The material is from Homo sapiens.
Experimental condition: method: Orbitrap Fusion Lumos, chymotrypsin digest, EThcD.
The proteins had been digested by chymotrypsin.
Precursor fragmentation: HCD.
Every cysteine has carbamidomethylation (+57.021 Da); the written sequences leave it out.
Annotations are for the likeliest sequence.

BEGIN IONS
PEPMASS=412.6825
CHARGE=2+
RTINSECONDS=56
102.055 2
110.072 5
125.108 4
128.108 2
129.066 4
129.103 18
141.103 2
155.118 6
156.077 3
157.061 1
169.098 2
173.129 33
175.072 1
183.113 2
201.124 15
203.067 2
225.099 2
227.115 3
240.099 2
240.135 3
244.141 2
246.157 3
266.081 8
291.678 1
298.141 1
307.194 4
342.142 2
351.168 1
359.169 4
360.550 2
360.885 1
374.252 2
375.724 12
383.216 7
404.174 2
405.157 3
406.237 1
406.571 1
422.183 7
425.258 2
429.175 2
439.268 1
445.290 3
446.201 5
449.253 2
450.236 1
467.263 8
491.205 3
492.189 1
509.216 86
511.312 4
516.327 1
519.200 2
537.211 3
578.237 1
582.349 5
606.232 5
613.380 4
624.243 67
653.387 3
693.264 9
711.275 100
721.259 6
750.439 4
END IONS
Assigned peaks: 266.081 -> y2 +CS; 422.183 -> y3 +R; 509.216 -> y4 +S; 624.243 -> y5 +D; 711.275 -> y6 +S; 201.124 -> b2 +LS; 405.157 -> y3-NH3; 491.205 -> y4-H2O; 492.189 -> y4-NH3; 606.232 -> y5-H2O; 693.264 -> y6-H2O; 183.113 -> b2-H2O; 298.141 -> b3-H2O; 173.129 -> a2; 404.174 -> p-NH3++; 175.072 -> int SD-CO; 203.067 -> int SD; 244.141 -> int SR; 359.169 -> int DSR; 446.201 -> int SDSR; 519.200 -> int DSRC
Top candidate: LSDSRCS (confidence 99%)
Modifications: only the fixed ones | Precursor mass error: +1.2 ppm | Matched intensity: 71% | Backbone bonds with an ion: 5 of 6 | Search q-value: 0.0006 | From protein: Uromodulin (UMOD, P07911) | Peptide ends: one end was not made by the enzyme | Residues whose order the peaks leave open: C6-S7